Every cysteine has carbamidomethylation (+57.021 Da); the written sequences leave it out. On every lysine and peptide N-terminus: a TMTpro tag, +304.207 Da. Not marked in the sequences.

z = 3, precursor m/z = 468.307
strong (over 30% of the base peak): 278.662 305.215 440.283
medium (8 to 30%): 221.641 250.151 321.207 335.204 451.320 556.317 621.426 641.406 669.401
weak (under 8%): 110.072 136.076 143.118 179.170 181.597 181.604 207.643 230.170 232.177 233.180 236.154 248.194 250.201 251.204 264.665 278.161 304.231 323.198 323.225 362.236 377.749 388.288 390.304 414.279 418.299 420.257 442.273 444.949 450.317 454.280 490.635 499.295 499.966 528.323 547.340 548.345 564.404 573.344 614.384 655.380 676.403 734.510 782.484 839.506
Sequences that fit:
#1 HGGLLGIK (prob. 99%)
Formula: C52[13C]14H113N13[15N]4O15
Cleavages seen: 7 of 7
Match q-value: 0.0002
From protein: B-TFIID TATA-box binding protein associated factor 1 (Btaf1, E9QAE3)
Location: 406-413
Taxon: Mus musculus
Order not fixed by the main ion series: none
What each peak is:
110.072,imm H
221.641,b1 2+
250.151,b2 2+
278.662,b3 2+
305.215,intact tag
335.204,b4 2+
414.279,a1
420.257,b6 2+
442.273,b1
451.320,y1
499.295,b2
528.323,a3
556.317,b3
564.404,y2
621.426,y3
641.406,a4
669.401,b4
734.510,y4
782.484,b5
839.506,b6

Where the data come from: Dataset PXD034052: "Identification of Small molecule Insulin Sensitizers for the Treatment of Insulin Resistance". The material is from Mus musculus. The sample: multiplex: pooled TMTpro-16plex channels of mixed experimental conditions. Digestion of the proteins employed trypsin. Instrument: Orbitrap Eclipse, HCD.